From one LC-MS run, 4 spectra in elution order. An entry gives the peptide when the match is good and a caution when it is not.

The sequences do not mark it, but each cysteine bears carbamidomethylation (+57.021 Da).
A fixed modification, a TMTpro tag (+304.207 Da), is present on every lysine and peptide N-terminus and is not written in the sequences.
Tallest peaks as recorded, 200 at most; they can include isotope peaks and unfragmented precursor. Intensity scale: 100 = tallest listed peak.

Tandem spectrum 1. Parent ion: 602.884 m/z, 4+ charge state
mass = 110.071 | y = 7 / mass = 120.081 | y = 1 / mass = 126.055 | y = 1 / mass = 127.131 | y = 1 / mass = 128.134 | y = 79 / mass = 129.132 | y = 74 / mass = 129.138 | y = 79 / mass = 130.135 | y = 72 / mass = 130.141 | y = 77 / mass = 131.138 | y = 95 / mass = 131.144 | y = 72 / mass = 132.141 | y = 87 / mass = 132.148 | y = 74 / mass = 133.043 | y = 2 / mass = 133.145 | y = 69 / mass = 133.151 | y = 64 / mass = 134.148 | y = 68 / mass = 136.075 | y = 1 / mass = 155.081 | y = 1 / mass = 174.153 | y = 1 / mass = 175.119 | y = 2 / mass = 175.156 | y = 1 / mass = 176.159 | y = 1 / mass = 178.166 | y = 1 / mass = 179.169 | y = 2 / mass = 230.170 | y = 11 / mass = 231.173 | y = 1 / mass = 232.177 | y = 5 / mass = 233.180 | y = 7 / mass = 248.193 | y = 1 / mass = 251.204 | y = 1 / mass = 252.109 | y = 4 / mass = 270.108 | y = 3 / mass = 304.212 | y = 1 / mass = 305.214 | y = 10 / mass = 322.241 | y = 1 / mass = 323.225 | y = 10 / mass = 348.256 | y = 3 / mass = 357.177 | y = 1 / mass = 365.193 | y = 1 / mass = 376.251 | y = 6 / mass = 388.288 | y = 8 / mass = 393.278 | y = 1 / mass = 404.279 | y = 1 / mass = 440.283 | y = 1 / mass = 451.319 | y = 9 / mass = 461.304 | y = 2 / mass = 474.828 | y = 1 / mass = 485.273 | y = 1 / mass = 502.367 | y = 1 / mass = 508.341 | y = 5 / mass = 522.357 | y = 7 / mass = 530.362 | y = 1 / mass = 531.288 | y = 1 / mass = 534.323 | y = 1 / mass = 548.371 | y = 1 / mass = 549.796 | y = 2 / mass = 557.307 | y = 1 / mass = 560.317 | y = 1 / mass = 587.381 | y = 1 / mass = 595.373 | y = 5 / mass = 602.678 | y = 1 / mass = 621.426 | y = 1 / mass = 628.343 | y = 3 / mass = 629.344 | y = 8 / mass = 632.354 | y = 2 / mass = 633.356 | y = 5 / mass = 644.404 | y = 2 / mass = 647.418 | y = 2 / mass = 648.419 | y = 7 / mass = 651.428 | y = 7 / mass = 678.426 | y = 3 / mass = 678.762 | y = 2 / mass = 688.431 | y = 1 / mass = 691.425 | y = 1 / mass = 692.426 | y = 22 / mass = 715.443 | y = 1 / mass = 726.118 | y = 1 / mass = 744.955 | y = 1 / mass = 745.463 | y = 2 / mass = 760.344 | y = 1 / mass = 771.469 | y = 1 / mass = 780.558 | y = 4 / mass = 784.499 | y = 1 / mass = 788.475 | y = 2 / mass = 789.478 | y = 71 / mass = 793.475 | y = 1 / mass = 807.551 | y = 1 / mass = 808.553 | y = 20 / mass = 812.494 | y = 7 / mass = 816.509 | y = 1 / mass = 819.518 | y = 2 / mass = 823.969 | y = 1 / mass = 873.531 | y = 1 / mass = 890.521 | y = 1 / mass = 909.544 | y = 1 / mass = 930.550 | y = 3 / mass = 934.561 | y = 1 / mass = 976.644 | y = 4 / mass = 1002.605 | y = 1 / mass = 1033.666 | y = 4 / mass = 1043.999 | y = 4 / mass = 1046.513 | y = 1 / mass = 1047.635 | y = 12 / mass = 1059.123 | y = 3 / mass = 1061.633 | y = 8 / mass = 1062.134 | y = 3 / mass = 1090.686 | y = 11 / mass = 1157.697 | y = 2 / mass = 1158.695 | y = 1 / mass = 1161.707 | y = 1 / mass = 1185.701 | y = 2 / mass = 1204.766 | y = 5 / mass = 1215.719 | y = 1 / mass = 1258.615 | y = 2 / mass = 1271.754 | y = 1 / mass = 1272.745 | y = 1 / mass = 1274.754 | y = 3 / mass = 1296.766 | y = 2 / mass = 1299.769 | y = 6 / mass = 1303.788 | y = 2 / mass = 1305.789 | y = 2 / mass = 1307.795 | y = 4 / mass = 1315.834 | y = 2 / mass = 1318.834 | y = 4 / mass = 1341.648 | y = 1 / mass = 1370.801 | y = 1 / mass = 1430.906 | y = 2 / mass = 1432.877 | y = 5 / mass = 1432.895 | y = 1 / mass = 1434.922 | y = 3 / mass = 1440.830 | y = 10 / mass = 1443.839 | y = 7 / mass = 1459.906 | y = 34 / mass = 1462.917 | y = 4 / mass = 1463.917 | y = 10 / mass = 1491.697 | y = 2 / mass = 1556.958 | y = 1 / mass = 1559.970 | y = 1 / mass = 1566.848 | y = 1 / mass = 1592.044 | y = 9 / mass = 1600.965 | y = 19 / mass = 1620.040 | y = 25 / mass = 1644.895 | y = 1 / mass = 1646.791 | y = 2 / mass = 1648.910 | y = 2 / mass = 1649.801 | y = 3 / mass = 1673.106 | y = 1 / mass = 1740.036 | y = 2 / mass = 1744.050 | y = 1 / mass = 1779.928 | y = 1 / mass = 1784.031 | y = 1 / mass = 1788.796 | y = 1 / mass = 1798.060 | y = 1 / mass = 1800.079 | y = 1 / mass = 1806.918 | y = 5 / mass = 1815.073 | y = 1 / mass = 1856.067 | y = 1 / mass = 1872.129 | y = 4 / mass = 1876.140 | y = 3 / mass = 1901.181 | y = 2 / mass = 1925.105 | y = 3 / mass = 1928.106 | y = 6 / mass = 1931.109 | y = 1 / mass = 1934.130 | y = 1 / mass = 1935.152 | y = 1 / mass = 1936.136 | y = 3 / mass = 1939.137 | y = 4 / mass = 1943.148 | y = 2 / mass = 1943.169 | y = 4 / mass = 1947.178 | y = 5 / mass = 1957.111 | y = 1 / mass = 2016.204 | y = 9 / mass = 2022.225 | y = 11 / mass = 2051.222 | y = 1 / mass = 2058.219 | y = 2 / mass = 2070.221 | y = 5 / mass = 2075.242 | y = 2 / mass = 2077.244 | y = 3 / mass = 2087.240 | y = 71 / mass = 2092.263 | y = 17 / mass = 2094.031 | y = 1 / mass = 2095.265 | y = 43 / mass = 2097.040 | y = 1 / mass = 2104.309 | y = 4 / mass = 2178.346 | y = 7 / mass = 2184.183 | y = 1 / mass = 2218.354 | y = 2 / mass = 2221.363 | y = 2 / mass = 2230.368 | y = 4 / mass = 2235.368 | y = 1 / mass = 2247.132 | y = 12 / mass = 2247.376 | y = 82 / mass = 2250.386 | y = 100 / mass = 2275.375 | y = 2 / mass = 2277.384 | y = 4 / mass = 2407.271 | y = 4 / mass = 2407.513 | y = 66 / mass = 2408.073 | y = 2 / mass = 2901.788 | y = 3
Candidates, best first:
  AKPAGGPKPPSGK (0.99)
Modifications: only the fixed ones
Matched intensity: 59%
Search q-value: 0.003
Protein: T-complex protein 1 subunit theta (Cct8, D4ACB8)
Ions assigned:
ion	m/z
reporter ion	127.131
reporter ion	128.134
reporter ion	129.132
reporter ion	129.138
reporter ion	130.135
reporter ion	130.141
reporter ion	131.138
reporter ion	131.144
reporter ion	132.141
reporter ion	132.148
reporter ion	133.145
reporter ion	133.151
reporter ion	134.148
cleaved tag	305.214
a1	348.256
b1	376.251
y7^3+	440.283
y1	451.319
y2	508.341
y11^3+	534.323
internal GPK	587.381
y3	595.373
internal GGPK	644.404
y12^3+	678.426
y12^3+ iso1	678.762
y8^2+	688.431
y4	692.426
y5-18	771.469
a2	780.558
y5	789.478
b2	808.553
internal PAGGPK	812.494
b4	976.644
b5	1033.666
b6	1090.686
precursor^2+	1204.766
y7	1318.834
y9	1432.877
a8	1592.044
y11	1600.965
b8	1620.040
b11	1901.181

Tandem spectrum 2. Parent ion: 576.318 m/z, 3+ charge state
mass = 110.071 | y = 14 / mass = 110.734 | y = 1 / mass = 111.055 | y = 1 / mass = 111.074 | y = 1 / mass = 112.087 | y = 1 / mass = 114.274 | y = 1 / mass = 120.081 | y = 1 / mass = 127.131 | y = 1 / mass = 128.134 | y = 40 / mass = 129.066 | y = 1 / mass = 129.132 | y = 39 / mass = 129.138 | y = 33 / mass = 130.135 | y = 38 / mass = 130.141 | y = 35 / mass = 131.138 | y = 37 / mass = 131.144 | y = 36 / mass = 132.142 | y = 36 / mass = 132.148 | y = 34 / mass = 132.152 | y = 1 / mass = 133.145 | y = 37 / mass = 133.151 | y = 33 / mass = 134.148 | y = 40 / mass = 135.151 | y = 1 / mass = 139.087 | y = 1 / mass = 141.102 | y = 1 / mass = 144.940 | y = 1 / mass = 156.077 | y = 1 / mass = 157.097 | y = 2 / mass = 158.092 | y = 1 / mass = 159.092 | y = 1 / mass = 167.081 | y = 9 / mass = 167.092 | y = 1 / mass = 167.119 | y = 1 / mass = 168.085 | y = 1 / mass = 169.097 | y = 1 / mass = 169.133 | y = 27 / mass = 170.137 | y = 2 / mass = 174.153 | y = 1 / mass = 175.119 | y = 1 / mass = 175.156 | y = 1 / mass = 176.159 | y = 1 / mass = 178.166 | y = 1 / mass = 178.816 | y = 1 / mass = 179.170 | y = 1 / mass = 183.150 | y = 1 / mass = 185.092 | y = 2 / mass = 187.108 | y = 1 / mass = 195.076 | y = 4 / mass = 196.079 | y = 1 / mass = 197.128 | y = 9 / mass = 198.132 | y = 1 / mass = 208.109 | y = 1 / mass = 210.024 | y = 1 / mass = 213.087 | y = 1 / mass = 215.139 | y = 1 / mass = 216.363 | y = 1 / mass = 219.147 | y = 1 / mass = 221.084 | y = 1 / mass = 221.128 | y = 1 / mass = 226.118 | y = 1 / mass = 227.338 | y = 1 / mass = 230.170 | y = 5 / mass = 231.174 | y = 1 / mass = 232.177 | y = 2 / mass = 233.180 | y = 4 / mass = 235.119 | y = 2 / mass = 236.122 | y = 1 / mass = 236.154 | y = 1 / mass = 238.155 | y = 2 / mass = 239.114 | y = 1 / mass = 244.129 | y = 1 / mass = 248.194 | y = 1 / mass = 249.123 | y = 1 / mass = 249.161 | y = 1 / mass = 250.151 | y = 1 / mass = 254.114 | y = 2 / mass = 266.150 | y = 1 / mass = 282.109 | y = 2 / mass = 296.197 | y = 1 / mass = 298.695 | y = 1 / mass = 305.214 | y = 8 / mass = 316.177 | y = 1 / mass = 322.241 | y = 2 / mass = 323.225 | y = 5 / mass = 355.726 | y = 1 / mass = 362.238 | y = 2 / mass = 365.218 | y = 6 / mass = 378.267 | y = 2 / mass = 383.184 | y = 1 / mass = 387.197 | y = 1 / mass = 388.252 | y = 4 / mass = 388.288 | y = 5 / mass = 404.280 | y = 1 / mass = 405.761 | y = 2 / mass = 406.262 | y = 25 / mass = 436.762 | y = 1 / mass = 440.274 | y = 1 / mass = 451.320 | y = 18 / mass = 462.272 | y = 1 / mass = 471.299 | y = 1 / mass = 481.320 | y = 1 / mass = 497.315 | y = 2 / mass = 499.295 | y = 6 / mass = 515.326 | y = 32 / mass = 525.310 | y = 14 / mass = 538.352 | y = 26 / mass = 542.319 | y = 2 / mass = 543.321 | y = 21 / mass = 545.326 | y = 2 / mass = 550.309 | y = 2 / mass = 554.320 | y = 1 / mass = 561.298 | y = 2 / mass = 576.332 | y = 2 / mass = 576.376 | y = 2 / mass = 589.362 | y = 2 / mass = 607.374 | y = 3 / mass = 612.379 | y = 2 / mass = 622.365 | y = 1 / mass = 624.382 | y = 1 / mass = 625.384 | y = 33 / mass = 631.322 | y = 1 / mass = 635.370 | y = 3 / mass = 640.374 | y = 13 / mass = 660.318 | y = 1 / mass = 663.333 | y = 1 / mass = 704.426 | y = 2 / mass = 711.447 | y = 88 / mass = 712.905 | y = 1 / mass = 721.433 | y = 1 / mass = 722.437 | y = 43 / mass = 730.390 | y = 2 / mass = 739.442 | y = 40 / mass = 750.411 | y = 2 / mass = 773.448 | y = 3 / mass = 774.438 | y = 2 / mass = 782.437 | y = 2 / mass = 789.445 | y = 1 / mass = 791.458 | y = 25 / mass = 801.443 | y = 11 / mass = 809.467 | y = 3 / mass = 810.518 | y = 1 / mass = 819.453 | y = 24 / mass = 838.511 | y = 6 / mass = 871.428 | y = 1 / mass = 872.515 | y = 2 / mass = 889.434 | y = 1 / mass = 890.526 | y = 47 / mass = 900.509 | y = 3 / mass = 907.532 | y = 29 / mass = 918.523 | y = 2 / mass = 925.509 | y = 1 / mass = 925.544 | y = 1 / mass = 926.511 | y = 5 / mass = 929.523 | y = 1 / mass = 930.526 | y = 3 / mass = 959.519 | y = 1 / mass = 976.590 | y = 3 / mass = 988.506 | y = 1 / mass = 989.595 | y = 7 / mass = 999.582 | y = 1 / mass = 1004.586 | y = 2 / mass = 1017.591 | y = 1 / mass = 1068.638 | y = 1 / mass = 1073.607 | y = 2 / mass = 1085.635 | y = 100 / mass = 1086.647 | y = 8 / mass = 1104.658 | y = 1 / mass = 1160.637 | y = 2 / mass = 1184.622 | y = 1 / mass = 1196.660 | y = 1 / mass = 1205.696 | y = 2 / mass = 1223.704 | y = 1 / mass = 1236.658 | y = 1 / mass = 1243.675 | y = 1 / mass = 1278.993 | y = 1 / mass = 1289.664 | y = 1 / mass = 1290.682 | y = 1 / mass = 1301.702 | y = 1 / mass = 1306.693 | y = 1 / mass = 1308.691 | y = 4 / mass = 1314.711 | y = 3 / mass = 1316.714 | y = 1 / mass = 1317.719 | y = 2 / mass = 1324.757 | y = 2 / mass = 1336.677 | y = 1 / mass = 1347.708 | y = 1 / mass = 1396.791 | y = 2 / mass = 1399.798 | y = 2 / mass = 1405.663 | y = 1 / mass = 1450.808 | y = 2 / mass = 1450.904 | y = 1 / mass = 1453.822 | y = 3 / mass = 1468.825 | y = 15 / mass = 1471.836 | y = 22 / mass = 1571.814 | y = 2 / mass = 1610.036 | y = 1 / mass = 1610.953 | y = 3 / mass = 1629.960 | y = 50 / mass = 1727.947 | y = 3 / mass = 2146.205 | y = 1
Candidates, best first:
  THPVVS(+79.97)PSSK (0.99)
Modifications: phosphorylation on S6
Matched intensity: 71%
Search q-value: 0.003
Ions assigned:
ion	m/z
immonium H	110.071
immonium H iso1	111.074
reporter ion	127.131
reporter ion	128.134
reporter ion	129.132
reporter ion	129.138
reporter ion	130.135
reporter ion	130.141
reporter ion	131.138
reporter ion	131.144
reporter ion	132.142
reporter ion	132.148
reporter ion	132.152
reporter ion	133.145
reporter ion	133.151
reporter ion	134.148
reporter ion	135.151
internal PS-28	157.097
internal PS-18	167.081
internal PS-18 iso1	168.085
internal PV-28	169.133
internal PV-28 iso1	170.137
internal PS	185.092
internal PV	197.128
internal PV iso1	198.132
internal HP	235.119
internal HP iso1	236.122
internal PVV	296.197
cleaved tag	305.214
a1	378.267
b1	406.262
y1	451.320
a2	515.326
b2-18	525.310
y2	538.352
b2	543.321
y3-18	607.374
a3	612.379
b3-18	622.365
y3	625.384
b3	640.374
y4-18	704.426
a4	711.447
b4-18	721.433
y4	722.437
b4	739.442
y5-98	791.458
a5	810.518
b5	838.511
y5-18	871.428
y5	889.434
y6-98	890.526
b6-98	907.532
y6	988.506
y7-98	989.595
b7-98	1004.586
y8	1184.622
y9-98	1223.704

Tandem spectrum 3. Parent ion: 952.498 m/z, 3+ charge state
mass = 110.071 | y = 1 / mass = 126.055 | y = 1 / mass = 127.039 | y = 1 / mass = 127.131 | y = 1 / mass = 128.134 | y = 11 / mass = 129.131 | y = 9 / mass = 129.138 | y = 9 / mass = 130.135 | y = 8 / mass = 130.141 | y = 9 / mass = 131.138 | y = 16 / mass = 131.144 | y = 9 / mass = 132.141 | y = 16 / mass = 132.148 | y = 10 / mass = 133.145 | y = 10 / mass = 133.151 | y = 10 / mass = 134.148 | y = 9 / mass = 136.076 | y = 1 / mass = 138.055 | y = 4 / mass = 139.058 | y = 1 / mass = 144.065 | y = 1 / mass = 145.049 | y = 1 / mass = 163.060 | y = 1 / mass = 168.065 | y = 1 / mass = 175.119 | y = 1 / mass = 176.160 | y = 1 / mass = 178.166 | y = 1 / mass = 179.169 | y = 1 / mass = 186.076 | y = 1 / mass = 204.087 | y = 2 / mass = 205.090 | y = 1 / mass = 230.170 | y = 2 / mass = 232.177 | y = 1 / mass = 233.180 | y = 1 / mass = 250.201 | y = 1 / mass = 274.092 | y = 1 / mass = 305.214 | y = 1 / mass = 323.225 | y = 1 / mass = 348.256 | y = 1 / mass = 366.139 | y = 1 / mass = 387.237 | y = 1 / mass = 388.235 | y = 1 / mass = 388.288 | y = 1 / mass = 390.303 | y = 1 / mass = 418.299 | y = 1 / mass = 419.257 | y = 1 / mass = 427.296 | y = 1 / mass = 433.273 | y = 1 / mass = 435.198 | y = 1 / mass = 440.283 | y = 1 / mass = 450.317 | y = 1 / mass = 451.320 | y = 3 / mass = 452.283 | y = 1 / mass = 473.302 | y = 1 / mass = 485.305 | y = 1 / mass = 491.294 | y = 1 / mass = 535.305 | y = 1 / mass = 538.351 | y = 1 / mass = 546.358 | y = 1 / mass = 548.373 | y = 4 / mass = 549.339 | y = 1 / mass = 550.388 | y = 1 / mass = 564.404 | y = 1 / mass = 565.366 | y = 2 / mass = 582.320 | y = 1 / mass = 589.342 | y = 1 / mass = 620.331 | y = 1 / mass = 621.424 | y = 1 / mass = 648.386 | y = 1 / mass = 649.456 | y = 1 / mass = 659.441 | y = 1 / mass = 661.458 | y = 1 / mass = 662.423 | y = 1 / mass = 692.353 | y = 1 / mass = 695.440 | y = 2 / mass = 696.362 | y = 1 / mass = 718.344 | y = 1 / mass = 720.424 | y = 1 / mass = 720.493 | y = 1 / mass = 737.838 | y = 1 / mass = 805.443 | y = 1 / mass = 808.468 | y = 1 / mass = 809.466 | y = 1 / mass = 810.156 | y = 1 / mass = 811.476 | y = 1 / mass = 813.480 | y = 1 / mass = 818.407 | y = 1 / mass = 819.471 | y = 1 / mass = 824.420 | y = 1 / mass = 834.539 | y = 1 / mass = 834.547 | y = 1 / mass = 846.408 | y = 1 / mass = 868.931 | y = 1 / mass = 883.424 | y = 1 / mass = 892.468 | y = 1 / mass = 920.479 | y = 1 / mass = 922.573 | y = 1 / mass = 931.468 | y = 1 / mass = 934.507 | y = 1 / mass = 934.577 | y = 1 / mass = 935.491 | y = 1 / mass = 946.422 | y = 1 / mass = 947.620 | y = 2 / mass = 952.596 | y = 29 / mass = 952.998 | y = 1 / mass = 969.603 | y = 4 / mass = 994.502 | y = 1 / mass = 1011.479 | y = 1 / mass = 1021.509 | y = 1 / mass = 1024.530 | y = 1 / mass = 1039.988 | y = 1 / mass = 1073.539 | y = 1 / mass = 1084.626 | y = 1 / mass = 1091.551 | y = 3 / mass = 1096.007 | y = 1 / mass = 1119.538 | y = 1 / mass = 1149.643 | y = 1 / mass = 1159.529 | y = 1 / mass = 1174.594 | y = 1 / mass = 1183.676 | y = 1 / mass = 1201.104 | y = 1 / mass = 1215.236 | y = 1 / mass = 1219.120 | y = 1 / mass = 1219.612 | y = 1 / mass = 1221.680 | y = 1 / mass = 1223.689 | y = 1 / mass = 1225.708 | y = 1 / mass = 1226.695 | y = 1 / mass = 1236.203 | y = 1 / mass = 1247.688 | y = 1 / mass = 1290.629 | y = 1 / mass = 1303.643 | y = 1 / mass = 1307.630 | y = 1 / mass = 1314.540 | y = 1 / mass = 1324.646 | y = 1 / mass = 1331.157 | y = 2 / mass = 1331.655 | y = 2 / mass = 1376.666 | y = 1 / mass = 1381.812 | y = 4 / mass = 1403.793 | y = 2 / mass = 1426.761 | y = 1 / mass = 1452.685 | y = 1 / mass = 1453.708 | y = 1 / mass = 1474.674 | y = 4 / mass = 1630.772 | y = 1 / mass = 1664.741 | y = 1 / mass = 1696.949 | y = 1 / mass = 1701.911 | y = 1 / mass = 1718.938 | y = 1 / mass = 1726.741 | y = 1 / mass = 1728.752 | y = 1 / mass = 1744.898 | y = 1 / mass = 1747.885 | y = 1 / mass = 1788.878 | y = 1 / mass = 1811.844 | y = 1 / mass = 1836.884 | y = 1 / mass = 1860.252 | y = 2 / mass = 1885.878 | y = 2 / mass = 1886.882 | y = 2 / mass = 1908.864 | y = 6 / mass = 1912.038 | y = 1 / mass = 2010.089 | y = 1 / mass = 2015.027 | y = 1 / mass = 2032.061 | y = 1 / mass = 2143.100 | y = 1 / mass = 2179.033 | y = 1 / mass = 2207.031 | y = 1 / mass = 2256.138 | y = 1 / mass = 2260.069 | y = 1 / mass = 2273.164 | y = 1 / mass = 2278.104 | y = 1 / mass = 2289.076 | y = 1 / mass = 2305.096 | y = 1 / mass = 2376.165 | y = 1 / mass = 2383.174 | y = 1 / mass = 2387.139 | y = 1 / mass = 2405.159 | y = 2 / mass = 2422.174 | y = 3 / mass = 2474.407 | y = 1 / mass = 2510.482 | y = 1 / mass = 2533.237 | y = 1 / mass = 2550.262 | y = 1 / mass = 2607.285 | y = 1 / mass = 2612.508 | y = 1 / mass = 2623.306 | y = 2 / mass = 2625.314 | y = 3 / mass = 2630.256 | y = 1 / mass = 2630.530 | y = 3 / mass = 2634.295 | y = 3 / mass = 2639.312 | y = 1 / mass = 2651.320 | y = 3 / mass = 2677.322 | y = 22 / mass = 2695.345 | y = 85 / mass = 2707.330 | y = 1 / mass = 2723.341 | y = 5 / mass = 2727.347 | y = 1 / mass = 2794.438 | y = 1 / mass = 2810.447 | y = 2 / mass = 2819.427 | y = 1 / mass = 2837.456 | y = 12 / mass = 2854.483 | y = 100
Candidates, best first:
  NYNQPSEVTDRYDLGQVVK with a sodium ion in place of a proton (+21.982 Da) (unlocalised) (0.40)
Ions assigned:
ion	m/z
reporter ion	127.131
reporter ion	128.134
reporter ion	129.131
reporter ion	129.138
reporter ion	130.135
reporter ion	130.141
reporter ion	131.138
reporter ion	131.144
reporter ion	132.141
reporter ion	132.148
reporter ion	133.145
reporter ion	133.151
reporter ion	134.148
immonium Y	136.076
cleaved tag	305.214
b1	419.257
y1	451.320
y2	550.388
b2	582.320
y3	649.456
b3	696.362
b4	824.420
y5	834.539
b13-17^2+	946.422
y6	947.620
b14^2+	1011.479
b15^2+	1039.988
b7	1159.529
y18^2+	1219.120
y18^2+ iso1	1219.612
y8	1225.708
y9	1381.812
b10	1474.674
b11	1630.772
y12	1696.949
b13	1908.864
y15-17	2015.027
y15	2032.061
y16-17	2143.100
a16	2179.033
b16	2207.031
y17-18	2256.138
b17-17	2289.076
b18-18	2387.139
b18	2405.159

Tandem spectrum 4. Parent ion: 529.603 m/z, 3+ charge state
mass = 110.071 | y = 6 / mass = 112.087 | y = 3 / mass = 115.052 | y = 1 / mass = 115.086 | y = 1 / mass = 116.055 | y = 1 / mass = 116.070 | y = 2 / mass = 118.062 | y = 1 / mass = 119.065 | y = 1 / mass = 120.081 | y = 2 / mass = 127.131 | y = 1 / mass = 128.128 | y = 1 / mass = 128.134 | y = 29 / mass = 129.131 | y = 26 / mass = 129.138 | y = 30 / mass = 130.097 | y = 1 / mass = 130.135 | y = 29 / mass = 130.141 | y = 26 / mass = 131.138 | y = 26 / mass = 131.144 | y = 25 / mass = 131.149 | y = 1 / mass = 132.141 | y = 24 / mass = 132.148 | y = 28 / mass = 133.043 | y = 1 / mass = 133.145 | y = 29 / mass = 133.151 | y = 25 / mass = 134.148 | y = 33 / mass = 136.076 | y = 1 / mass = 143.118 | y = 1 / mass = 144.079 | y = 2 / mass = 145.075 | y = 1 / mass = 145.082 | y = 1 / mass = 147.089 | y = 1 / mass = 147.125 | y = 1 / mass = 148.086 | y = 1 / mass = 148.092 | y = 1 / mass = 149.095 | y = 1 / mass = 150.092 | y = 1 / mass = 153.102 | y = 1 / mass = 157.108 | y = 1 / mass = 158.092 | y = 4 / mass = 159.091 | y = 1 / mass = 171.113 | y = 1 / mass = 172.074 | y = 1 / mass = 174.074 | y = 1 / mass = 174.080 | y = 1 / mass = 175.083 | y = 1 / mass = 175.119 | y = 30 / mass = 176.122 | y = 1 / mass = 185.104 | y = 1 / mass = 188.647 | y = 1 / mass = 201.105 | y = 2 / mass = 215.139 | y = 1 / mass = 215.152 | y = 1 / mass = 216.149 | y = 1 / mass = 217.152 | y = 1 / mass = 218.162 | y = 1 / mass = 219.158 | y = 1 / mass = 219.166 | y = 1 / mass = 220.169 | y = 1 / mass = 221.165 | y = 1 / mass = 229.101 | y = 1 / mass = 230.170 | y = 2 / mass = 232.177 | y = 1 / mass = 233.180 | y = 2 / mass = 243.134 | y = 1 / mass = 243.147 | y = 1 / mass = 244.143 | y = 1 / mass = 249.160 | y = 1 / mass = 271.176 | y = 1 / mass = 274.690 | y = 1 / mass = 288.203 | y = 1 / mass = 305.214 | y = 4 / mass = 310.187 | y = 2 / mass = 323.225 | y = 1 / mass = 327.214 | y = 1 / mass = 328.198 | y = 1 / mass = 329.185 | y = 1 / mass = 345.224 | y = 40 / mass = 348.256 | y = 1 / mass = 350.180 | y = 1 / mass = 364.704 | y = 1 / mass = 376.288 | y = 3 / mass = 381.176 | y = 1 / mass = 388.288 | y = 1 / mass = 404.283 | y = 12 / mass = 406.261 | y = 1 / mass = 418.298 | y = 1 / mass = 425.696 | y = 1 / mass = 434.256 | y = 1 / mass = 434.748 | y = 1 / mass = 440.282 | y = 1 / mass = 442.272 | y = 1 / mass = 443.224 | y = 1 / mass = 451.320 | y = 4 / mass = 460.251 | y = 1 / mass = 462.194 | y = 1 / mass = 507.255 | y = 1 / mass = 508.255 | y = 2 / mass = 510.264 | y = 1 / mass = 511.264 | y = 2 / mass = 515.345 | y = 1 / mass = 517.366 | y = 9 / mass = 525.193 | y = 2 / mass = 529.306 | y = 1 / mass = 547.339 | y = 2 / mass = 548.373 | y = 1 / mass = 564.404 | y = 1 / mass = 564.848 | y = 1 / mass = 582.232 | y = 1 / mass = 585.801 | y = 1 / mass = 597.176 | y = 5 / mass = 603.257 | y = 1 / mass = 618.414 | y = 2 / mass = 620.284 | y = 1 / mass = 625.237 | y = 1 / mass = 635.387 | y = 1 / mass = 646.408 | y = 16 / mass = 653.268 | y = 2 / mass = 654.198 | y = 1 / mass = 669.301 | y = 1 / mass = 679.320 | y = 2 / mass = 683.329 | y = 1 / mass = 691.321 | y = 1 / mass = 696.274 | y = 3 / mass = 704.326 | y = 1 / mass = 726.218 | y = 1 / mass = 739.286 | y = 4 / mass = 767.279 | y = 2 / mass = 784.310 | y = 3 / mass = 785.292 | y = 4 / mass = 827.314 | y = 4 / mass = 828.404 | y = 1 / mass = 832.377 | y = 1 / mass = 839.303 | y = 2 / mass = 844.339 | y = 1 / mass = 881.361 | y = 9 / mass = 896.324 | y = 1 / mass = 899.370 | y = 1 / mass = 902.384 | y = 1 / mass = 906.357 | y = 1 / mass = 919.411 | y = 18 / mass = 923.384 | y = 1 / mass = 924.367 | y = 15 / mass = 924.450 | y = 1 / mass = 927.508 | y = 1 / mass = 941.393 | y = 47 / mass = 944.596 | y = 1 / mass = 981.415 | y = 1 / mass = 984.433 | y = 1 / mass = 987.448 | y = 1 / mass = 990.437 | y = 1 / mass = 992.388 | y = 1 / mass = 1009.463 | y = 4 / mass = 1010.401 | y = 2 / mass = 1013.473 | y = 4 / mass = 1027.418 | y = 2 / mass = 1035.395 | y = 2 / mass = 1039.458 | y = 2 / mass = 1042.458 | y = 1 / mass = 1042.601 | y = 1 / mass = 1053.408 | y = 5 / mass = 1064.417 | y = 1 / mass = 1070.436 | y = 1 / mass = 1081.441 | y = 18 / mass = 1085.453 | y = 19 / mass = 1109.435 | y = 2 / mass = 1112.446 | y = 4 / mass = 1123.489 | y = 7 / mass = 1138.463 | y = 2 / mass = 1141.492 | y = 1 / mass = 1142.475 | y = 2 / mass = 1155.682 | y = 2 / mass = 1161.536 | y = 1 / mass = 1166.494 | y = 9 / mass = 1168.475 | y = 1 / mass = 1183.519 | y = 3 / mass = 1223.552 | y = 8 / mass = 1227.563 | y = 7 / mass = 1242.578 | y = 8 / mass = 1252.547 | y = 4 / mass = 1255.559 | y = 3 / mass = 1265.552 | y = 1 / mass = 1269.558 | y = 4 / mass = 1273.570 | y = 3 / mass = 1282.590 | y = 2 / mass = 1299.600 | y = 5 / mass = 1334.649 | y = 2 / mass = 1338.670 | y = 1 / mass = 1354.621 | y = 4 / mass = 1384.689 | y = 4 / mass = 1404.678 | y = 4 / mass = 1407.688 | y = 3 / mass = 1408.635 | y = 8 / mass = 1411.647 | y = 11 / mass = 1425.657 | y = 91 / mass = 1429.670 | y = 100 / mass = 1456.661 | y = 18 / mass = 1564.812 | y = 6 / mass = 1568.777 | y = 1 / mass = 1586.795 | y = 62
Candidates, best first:
  VIEPMACDGLR with a sodium ion in place of a proton (+21.982 Da); the site is not settled (0.90)
Protein: Plasma membrane calcium-transporting ATPase 2 (Atp2b2, P11506)
Ions assigned:
ion	m/z
immonium R-17	112.087
reporter ion	127.131
reporter ion	128.128
reporter ion	128.134
reporter ion	129.131
reporter ion	129.138
reporter ion	130.135
reporter ion	130.141
reporter ion	131.138
reporter ion	131.144
reporter ion	131.149
reporter ion	132.141
reporter ion	132.148
immonium C(cam)	133.043
reporter ion	133.145
reporter ion	133.151
reporter ion	134.148
y1-18	157.108
y1-17	158.092
y1	175.119
y1 iso1	176.122
y2-17	271.176
y2	288.203
cleaved tag	305.214
y3-18	327.214
y3-17	328.198
y3	345.224
a1	376.288
b1	404.283
y4-17	443.224
y4	460.251
b2	517.366
y5-17	603.257
y5	620.284
y6	691.321
y8-17	902.384
y8	919.411
y9-17	1053.408
y9	1070.436
y10-17	1166.494
y10	1183.519
b8	1242.578
b9	1299.600
precursor	1586.795

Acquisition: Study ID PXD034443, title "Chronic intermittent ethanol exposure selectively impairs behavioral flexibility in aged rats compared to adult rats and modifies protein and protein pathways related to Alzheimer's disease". The sample is from Rattus norvegicus. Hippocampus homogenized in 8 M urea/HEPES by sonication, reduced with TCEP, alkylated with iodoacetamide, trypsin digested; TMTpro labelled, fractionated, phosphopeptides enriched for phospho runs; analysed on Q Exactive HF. Digestion protease: trypsin. Source instrument: Q Exactive HF.